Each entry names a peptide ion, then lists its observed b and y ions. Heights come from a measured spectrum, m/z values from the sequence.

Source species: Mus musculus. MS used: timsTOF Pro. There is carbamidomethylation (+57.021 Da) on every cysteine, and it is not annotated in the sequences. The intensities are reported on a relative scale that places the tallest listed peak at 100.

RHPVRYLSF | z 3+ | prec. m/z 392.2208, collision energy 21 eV
323.70	29	b5++
366.20	39	y3
392.72	15	y6++
405.23	33	b6++
441.25	40	y7++
461.77	67	b7++
490.29	29	b4
505.29	100	b8++
646.39	22	b5
685.37	26	y5
784.44	25	y6
809.45	12	b6
881.49	21	y7
922.54	18	b7

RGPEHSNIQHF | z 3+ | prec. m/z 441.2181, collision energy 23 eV
303.15	52	y2
311.18	19	b3
332.66	55	b6++
389.68	100	b7++
431.20	31	y3
440.23	80	b4
441.71	47	y7++
446.23	53	b8++
510.25	77	b9++
544.29	37	y4
577.28	40	b5
578.78	40	b10++
658.33	41	y5
664.32	18	b6
745.36	57	y6
778.36	42	b7
882.42	19	y7
891.44	31	b8
1019.50	23	b9

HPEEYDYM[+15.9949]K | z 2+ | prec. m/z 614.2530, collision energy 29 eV
364.16	100	b3
457.21	67	y3
493.20	54	b4
572.24	52	y4
656.27	24	b5
735.30	51	y5
771.29	66	b6
864.34	35	y6
934.36	57	b7
993.39	59	y7
1081.39	45	b8
1090.44	46	y8

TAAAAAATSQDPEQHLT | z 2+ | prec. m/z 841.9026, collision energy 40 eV
315.17	70	b4
370.21	30	y3
386.20	69	b5
457.24	68	b6
498.27	70	y4
528.28	43	b7
627.31	37	y5
629.33	100	b8
724.36	98	y6
839.39	21	y7
844.42	13	b10
959.44	53	b11
967.45	47	y8
1054.48	19	y9

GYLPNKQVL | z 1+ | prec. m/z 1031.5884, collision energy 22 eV
487.32	47	y4
601.37	14	y5
698.42	78	y6
801.43	100	b7
811.50	53	y7
900.49	46	b8